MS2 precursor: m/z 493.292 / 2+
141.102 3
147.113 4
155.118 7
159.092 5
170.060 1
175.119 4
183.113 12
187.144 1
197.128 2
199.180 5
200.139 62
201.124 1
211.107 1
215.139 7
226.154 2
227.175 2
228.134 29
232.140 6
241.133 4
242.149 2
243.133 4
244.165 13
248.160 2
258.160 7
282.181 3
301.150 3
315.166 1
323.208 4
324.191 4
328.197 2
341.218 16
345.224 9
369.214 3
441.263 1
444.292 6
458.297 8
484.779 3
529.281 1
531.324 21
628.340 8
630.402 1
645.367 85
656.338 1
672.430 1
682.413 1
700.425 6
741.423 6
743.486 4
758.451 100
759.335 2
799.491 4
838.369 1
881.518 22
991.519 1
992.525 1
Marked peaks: 175.119 y_1 +R; 232.140 y_2 +G; 345.224 y_3 +I; 444.292 y_4 +V; 531.324 y_5 +S; 645.367 y_6 +N; 758.451 y_7 +L; 228.134 b_2 +NL; 341.218 b_3 +L; 328.197 y_3-NH3; 628.340 y_6-NH3; 741.423 y_7-NH3; 211.107 b_2-NH3; 323.208 b_3-H2O; 324.191 b_3-NH3; 200.139 a_2; 484.779 parent-NH3^2; 199.180 int. LL-CO; 227.175 int. LL; 301.150 int. NSV; 315.166 int. LNS
Matches:
- NLLNSVIGR: almost certain, 99%
PTMs: none
Formula: C42H76N14O13
Intensity explained: 73%
Bond coverage: 7 of 8
Neutral mass: 984.569 Da
Residues whose order the peaks leave open: N1-L2

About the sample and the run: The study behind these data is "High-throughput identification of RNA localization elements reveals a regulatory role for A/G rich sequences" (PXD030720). The biological material was derived from Mus musculus. Digested with trypsin. Data were collected on Q Exactive HF. The peak lists were processed by MaxQuant, which moves fragments of known charge to their 1+ m/z.